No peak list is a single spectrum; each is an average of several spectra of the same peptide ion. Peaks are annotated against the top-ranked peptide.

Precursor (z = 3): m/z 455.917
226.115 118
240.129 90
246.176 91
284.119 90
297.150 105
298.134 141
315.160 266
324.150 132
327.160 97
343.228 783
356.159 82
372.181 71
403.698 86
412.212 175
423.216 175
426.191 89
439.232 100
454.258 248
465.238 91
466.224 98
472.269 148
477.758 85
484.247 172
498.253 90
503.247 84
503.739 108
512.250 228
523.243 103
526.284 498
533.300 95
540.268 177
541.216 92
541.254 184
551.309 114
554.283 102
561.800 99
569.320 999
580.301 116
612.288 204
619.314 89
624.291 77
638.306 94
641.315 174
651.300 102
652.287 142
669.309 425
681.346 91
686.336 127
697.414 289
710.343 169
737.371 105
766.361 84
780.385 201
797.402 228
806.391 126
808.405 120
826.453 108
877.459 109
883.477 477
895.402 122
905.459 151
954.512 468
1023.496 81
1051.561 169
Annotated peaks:
  226.115 b(2)-H2O
  240.129 internal APA
  246.176 y(2)
  284.119 internal DAP
  297.150 b(3)-H2O
  298.134 b(3)-NH3
  315.160 b(3)
  324.150 internal PEP
  343.228 y(3)
  412.212 b(4)
  423.216 internal PEPV
  454.258 y(4)-H2O
  465.238 b(5)-H2O
  466.224 b(5)-NH3
  472.269 y(4)
  477.758 y(9)++
  503.247 b(10)-H2O++
  503.739 b(10)-NH3++
  512.250 b(10)++
  523.243 b(6)-NH3
  526.284 y(10)++
  540.268 b(6)
  551.309 y(5)-H2O
  561.800 y(11)++
  569.320 y(5)
  580.301 internal PAGEKP
  619.314 y(12)++
  641.315 a(7)
  651.300 b(7)-H2O
  652.287 b(7)-NH3
  669.309 b(7)
  697.414 y(6)
  797.402 b(8)
  826.453 y(7)
  883.477 y(8)
  954.512 y(9)
  1023.496 b(10)
  1051.561 y(10)
Match: KDAPAGEKPEPVK
Confidence in the match: secure
PTMs: none | Elemental formula: C60H100N16O20 | Calculated mass: 1364.7300 Da | Order not fixed by the main ion series: V12-K13

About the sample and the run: Sample source (organism): Zea mays. Peptide fragmentation: CID.